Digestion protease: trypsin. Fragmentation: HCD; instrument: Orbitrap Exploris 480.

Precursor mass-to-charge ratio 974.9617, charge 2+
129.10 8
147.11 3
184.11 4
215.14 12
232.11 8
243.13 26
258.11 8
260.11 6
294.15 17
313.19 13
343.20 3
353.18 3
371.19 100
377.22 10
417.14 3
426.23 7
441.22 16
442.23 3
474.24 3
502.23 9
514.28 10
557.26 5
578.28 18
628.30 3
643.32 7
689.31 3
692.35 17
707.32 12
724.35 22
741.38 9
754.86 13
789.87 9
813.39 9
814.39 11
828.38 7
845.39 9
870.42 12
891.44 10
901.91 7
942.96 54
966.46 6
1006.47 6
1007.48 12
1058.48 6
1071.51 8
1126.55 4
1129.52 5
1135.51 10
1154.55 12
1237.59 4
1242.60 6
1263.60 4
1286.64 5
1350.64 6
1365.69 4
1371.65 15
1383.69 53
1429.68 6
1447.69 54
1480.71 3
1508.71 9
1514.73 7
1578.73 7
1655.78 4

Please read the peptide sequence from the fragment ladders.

Taking the precursor at m/z 974.9617 with its charge of 2+, we get a neutral mass of 1947.909 Da.

y ladder from the C-terminus, baseline water + proton = 19.018:
y1 147.11: +128.09 = K
y2 294.15: +147.04 = M(+15.99)
y3 441.22: +147.07 = F
y4 578.28: +137.06 = H
y5 707.32: +129.04 = E
y7 891.44: +184.12 = possibly A + L/I
y8 1006.47: +115.03 = D
y9 1135.51: +129.04 = E
y10 1263.60: +128.09 = K
y11 1350.64: +87.04 = S
y12 1447.69: +97.05 = P
y13 1578.73: +131.04 = M
Gap from the last y ion to MH+: 370.19 = residues not identified by this step

b ions: N-terminus first, starting mass one proton (1.007):
b2 243.13: +242.12 = possibly E + L/I, or K + N
b3 371.19: +128.06 = Q
b4 502.23: +131.04 = M
b? 1058.48: +556.25 = residues not identified by this step
b? 1129.52: +71.04 = A
b? 1242.60: +113.08 = L/I
b? 1371.65: +129.05 = E
b? 1508.71: +137.06 = H
b? 1655.78: +147.07 = F
Delta (MH+ - H2O - last b): 275.13 = possibly F + Q, or K + M(+15.99)

These steps get as far as (242.12 Da)QMPSKEDALEHFM(+15.99)K, leaving the gaps open. Mass does not tell L from I, so L stands for either.

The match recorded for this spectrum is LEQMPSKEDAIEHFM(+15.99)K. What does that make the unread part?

- LE: calculated 242.127, observed 242.12
Calculated mass 1947.907 Da; observed 1947.909 Da.

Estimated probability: 99%
Ions assigned:
147.11: y_1+
294.15: y_2+
441.22: y_3+
578.28: y_4+
707.32: y_5+
891.44: y_7+
1006.47: y_8+
1135.51: y_9+
1263.60: y_10+
1350.64: y_11+
1447.69: y_12+
724.35: y_12++
1578.73: y_13+
789.87: y_13++
243.13: b_2+
371.19: b_3+
502.23: b_4+
1058.48: b_9+
1129.52: b_10+
1242.60: b_11+
1371.65: b_12+
1508.71: b_13+
754.86: b_13++
1655.78: b_14+
901.91: b_15++
129.10: y_1-H2O+
377.22: y_3-CH4SO+
514.28: y_4-CH4SO+
643.32: y_5-CH4SO+
689.31: y_5-H2O+
1071.51: y_9-CH4SO+
1286.64: y_11-CH4SO+
1383.69: y_12-CH4SO+
1429.68: y_12-H2O+
692.35: y_12-CH4SO++
1514.73: y_13-CH4SO+
845.39: y_14-NH3++
353.18: b_3-H2O+
215.14: a_2+
343.20: a_3+
474.24: a_4+
1480.71: a_13+
942.96: p-CH4SO++
966.46: p-NH3++
232.11: int. QM-CO
258.11: int. EQ
260.11: int. QM
313.19: int. PSK
442.23: int. PSKE
557.26: int. PSKED
628.30: int. PSKEDA